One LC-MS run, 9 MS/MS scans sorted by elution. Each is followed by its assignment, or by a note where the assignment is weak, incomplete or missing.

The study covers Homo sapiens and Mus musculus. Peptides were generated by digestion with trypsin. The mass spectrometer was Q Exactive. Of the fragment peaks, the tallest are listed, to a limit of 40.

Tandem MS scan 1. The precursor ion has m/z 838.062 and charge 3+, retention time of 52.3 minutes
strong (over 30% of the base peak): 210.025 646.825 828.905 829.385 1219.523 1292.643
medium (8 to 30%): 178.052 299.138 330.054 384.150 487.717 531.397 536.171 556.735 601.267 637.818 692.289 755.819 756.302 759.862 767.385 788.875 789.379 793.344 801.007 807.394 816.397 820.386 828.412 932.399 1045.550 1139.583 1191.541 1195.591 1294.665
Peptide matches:
  GGGGESRSSGAASSAPGGGDGAEYKTLK isolated at M+1 (0.60)
  anything else (0.40)
Precursor neutral mass: 2511.164 Da (M+1 peak)
Identified fragments:
mz,ion
1195.59,y12
1292.64,y13
646.83,y13++
601.27,b7
487.72,b12++
1219.52,b15
637.82,y13-H2O++
384.15,int(PGGGD)

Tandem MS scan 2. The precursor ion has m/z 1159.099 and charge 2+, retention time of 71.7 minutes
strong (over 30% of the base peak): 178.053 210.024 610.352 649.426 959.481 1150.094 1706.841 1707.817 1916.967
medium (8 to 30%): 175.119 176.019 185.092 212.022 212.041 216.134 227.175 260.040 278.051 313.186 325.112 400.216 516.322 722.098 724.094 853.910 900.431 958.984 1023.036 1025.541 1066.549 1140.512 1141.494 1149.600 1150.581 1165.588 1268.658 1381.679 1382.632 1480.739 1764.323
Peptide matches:
  SPSKPLPEVTDEYKNDVKNR isolated at M+1 (0.90)
Molecular formula: C100H162N28O35
Matched intensity: 44%
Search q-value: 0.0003
From protein: Lupus La protein (SSB, P05455)
Location: 92-111
Organism: Homo sapiens
Precursor neutral mass: 2316.183 Da (M+1 peak)
Order not shown by the fragments: S1-P2, P5-L6, P7-E8, T10-D11, E12-D16, V17-N19
Identified fragments:
mz,ion
175.12,y1
516.32,y4
1165.59,y9
1381.68,y11
1480.74,y12
1706.84,y14
853.91,y14++
1916.97,y16
958.98,y16++
1023.04,y17++
1066.55,y18++
185.09,b2
400.22,b4
610.35,b6
1149.60,precursor-H2O++
1150.09,precursor-NH3++
313.19,int(PSK)
959.48,y16++ iso1

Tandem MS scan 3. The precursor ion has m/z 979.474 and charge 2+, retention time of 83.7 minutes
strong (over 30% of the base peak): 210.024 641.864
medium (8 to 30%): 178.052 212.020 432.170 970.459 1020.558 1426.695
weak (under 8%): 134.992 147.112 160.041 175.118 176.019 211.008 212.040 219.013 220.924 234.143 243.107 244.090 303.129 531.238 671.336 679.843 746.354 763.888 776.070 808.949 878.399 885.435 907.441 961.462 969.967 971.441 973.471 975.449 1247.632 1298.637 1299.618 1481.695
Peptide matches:
  TSNEVQYDQRLFNQSK isolated at M+1 (0.99)
Molecular formula: C83H129N25O30
Matched intensity: 18%
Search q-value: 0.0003
Precursor neutral mass: 1956.933 Da (M+1 peak)
Order not shown by the fragments: T1-N3, Y7-D8, Q9-F12, N13-Q14
Identified fragments:
mz,ion
147.11,y1
234.14,y2
1020.56,y8
1298.64,y10
1426.70,y11
303.13,b3
432.17,b4
531.24,b5
1481.70,b12
969.97,precursor-H2O++
970.46,precursor-NH3++

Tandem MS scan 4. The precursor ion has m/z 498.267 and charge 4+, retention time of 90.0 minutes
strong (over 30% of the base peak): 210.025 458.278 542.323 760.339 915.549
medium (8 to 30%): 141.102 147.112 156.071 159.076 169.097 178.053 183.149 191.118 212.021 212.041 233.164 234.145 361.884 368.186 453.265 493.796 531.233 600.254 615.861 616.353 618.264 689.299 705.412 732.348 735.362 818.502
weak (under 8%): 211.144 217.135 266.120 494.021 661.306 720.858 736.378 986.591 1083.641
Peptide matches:
  C(cam)RVN(deam)SAAFPAPIEKTISK (0.98)
Molecular formula: C87H144N24O27S
Matched intensity: 64%
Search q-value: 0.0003
Precursor neutral mass: 1989.039 Da
Order not shown by the fragments: C1-N4, E13-I16
Identified fragments:
mz,ion
147.11,y1
234.15,y2
705.41,y6
818.50,y7
915.55,y8
458.28,y8++
986.59,y9
493.80,y9++
1083.64,y10
542.32,y10++
361.88,y10+++
615.86,y11++
531.23,b4
266.12,b4++
618.26,b5
689.30,b6
760.34,b7
600.25,b5-H2O
661.31,a6
732.35,a7
141.10,int(PA-CO)
159.08,int(SA)
169.10,int(PA)
183.15,int(PI-CO)
211.14,int(PI)

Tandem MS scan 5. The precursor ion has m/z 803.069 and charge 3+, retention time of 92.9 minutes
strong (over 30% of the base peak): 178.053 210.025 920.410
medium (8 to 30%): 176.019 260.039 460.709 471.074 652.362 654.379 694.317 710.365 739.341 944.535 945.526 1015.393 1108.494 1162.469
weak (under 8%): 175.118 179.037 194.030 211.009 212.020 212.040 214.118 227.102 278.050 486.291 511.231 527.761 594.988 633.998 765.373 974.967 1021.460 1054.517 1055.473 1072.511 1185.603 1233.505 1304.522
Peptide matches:
  ENAGAAEKSITILSTPEGTSAAC(cam)K isolated at M+1 (0.90)
Molecular formula: C99H168N28O39S
Matched intensity: 21%
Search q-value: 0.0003
From protein: Insulin-like growth factor 2 mRNA-binding protein 3 (IGF2BP3, O00425)
Location: 235-258
Organism: Homo sapiens
Precursor neutral mass: 2406.185 Da (M+1 peak)
Order not shown by the fragments: E1-T11, P16-E17, G18-K24
Identified fragments:
mz,ion
694.32,y7
920.41,y9
460.71,y9++
1021.46,y10
511.23,y10++
1108.49,y11
1072.51,b11
1185.60,b12
1054.52,b11-H2O
527.76,b11-H2O++

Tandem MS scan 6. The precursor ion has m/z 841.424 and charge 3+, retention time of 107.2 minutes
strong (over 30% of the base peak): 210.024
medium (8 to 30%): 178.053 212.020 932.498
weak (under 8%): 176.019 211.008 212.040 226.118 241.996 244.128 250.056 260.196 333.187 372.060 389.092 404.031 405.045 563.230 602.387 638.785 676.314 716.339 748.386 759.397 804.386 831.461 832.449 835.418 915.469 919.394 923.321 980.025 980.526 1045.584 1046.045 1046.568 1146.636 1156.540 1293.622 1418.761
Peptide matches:
  GMDKMIQDGKGDVTITNDGATILK isolated at M+1 (0.90)
Molecular formula: C105H181N29O38S2
Matched intensity: 21%
Precursor neutral mass: 2521.250 Da (M+1 peak)
Order not shown by the fragments: G1-M5, Q7-D8, G9-D12, N17-D18, G19-I22, L23-K24
Identified fragments:
mz,ion
260.20,y2
602.39,y6
831.46,y8
932.50,y9
1045.58,y10
1146.64,y11
980.03,y19++
563.23,b5
676.31,b6
919.39,b8
638.79,b12++
915.47,y9-NH3
835.42,precursor-NH3+++
980.53,y19++ iso1

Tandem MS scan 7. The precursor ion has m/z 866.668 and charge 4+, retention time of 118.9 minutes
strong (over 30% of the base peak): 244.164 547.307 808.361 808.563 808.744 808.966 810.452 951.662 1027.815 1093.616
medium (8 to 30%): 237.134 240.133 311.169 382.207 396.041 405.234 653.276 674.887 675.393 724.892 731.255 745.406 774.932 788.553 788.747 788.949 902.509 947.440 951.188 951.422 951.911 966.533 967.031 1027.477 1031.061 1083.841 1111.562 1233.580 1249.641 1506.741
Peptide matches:
  AAAPAPEEEMDEC(cam)EQALAAEPKAKDPFAHLPK isolated at M+2 (0.85)
  anything else (0.15)
Molecular formula: C150H233N39O51S2
Matched intensity: 35%
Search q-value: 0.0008
Precursor neutral mass: 3462.643 Da (M+2 peak)
Order not shown by the fragments: A1-P4, P6-C13, A16-L17, A19-E20, P21-D25, P26-L30, P31-K32
Identified fragments:
mz,ion
244.16,y2
405.23,y7++
674.89,y12++
774.93,y14++
810.45,y15++
902.51,y17++
966.53,y18++
1031.06,y19++
1027.48,y27+++
311.17,b4
382.21,b5
240.13,int(AAP)
653.28,int(PAPEEE)
731.26,int(PEEEMD)
675.39,y12++ iso1
967.03,y18++ iso1
1027.82,y27+++ iso1

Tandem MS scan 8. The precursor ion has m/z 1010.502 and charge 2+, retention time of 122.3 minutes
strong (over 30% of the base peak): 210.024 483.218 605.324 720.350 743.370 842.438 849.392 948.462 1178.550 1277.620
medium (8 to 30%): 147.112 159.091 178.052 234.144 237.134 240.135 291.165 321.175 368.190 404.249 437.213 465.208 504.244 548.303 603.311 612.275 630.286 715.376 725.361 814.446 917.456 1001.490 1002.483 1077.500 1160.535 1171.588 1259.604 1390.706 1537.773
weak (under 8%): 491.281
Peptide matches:
  EKGADFLVTEVEN(-nh3)GGSLGSK (0.40)
  anything else (0.60)
Precursor neutral mass: 2018.989 Da
Identified fragments:
mz,ion
147.11,y1
234.14,y2
291.17,y3
404.25,y4
491.28,y5
548.30,y6
605.32,y7
1160.54,y12
1259.60,y13
240.14,b2-H2O
368.19,b4-H2O
483.22,b5-H2O
630.29,b6-H2O
743.37,b7-H2O
842.44,b8-H2O
1171.59,b11-H2O
1001.49,precursor-H2O++

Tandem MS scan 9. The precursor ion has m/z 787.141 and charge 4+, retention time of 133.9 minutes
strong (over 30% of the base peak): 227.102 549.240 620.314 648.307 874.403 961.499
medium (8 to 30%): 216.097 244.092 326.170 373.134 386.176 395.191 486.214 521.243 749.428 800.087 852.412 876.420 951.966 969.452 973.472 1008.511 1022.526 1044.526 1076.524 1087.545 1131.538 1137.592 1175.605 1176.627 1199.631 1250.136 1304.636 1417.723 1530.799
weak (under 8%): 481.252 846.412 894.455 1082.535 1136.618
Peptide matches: unassigned
Precursor neutral mass: 3144.535 Da